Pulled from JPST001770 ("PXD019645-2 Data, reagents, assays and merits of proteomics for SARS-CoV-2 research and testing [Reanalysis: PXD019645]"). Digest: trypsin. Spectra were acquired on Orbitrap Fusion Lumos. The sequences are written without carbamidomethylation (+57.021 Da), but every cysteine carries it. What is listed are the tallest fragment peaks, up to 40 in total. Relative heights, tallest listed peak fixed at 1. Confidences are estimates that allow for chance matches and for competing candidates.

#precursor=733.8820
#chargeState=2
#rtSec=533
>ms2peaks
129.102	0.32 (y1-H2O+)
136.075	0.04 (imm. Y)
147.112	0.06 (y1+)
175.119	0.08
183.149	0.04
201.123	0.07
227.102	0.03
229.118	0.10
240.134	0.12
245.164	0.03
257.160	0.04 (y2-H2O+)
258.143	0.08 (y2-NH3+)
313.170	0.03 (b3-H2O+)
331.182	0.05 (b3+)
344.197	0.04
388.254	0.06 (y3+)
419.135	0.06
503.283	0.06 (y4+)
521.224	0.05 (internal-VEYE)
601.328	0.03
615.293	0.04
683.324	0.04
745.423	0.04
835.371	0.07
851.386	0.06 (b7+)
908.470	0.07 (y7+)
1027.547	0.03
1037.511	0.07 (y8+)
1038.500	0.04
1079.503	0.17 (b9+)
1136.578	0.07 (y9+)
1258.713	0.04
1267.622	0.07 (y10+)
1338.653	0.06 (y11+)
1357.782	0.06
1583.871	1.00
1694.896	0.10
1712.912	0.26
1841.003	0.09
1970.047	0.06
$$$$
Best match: KAMVEYEIDLQK
Posterior probability: 99%
Also possible: none in contention
PTMs: none
Calculated monoisotopic mass: 1465.7487 Da
Share of listed intensity explained: 36%
Backbone bonds with an ion: 9 of 11
Measured neutral mass: 1465.749 Da
Probably co-isolated: VEEKEPEVTISSIRPISER, 3+, precursor 733.39. Ions: y1+ 175.119, b2+ 229.118, y5+ 601.328, b5+ 615.293, y11+ 1258.713, y12+ 1357.782, y14+ 1583.871, b15+ 1694.896, y15+ 1712.912, y16+ 1841.003, y17+ 1970.047